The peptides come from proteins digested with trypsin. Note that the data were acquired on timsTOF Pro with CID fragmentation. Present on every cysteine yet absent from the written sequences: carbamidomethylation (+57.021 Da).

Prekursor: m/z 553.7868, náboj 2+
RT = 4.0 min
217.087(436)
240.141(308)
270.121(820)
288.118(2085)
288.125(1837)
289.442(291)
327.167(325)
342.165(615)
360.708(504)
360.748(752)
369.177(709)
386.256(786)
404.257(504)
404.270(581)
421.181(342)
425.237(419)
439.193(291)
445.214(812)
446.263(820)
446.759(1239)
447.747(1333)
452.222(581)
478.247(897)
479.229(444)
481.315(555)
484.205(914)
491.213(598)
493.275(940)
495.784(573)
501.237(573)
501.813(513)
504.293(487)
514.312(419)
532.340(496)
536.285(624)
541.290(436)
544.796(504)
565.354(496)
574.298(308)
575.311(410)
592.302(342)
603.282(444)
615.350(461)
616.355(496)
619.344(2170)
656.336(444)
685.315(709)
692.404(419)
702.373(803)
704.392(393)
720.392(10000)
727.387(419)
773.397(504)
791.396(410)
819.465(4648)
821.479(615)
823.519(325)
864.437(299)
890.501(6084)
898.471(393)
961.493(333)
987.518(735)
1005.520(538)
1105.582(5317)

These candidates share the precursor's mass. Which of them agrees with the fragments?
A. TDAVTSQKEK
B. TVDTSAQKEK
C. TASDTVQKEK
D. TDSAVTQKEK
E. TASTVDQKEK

Answer: A (TDAVTSQKEK). Matched b and y fragment ions: 7 for A, 2 for B, 2 for C, 3 for D and 2 for E.

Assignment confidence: 99%
Interpreted peaks: 404.257 [y3]; 619.344 [y5]; 720.392 [y6]; 819.465 [y7]; 890.501 [y8]; 1005.520 [y9]; 288.118 [b3]; 702.373 [y6-H2O]; 987.518 [y9-H2O]; 369.177 [b4-H2O]; 685.315 [b7-H2O]